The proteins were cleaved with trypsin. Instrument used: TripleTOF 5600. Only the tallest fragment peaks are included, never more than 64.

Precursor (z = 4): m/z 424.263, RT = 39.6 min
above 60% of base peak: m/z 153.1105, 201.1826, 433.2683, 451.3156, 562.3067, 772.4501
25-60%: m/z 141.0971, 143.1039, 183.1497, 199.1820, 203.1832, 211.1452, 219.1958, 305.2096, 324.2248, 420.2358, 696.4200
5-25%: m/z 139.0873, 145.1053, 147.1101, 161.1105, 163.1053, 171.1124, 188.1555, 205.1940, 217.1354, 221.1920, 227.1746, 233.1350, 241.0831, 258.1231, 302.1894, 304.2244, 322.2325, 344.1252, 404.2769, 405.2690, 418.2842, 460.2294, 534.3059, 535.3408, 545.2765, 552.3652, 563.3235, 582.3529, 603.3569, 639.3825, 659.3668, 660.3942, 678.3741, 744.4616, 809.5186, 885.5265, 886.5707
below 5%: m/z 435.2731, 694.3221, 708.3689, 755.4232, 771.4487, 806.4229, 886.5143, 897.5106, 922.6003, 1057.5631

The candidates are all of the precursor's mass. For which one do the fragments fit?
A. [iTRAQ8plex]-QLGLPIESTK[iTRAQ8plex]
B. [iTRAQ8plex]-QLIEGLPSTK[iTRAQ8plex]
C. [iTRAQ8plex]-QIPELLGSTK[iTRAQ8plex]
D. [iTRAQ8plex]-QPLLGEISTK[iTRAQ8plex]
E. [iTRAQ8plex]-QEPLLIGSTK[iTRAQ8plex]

It's E: [iTRAQ8plex]-QEPLLIGSTK[iTRAQ8plex].

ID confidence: confident, 99%
Fragment annotation: 451.3156 = y1, 433.2683 = b1, 562.3067 = b2, 772.4501 = b4, 305.2096 = whole tag, 696.4200 = y4, 552.3652 = y2, 659.3668 = b3, 405.2690 = a1, 885.5265 = b5, 809.5186 = y5, 535.3408 = y2-NH3, 545.2765 = b2-NH3, 755.4232 = b4-NH3, 922.6003 = y6